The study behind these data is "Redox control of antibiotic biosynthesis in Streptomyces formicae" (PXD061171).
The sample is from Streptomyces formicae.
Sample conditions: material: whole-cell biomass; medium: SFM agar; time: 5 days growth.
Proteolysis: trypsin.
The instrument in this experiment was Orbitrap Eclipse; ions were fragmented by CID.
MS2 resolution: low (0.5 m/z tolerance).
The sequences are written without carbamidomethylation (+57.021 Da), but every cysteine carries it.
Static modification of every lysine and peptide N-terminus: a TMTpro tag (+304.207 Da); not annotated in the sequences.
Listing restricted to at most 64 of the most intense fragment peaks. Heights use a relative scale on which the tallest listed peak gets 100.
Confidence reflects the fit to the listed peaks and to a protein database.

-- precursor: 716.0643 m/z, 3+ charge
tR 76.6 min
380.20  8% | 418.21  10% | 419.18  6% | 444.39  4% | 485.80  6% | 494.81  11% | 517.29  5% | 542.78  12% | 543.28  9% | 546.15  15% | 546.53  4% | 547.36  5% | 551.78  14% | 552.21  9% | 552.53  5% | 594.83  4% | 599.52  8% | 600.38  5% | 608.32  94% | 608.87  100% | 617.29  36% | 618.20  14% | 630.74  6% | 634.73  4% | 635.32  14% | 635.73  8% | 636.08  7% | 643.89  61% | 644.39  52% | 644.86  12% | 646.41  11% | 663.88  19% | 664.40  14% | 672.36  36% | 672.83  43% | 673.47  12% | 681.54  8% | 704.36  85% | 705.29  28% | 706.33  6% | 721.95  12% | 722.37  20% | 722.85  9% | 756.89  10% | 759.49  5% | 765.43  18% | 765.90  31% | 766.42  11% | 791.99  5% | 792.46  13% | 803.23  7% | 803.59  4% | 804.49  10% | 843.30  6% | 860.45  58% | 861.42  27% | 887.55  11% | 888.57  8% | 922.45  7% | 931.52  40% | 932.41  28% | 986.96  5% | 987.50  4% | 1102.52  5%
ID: IVELQTNLAGVSAQNER
Estimated confidence: 99%
Modifications: only the fixed ones
Molecular formula: C85[13C]7H157N25[15N]2O31
Monoisotopic mass: 2145.1714 Da
Precursor error: -0.2 ppm
Backbone bonds with an ion: 12 of 16
Taxon: Streptomyces formicae
Measured neutral mass: 2145.171 Da
Stretches of unproven order: I1-V2, T6-N7, N15-R17
Fragment ions: 418.21 (y3 +NER) | 546.15 (y4 +Q) | 617.29 (y5 +A) | 704.36 (y6 +S) | 860.45 (y8 +GV) | 931.52 (y9 +A) | 517.29 (b2 +IV) | 646.41 (b3 +E) | 759.49 (b4 +L) | 887.55 (b5 +Q) | 1102.52 (b7 +TN) | 608.32 (b8(2+) +L) | 643.89 (b9(2+) +A) | 672.83 (b10(2+) +G) | 721.95 (b11(2+) +V) | 765.90 (b12(2+) +S) | 599.52 (b8-H2O(2+)) | 791.99 (b13-H2O(2+)) | 618.20 (y5 isotope) | 705.29 (y6 isotope) | 861.42 (y8 isotope) | 932.41 (y9 isotope)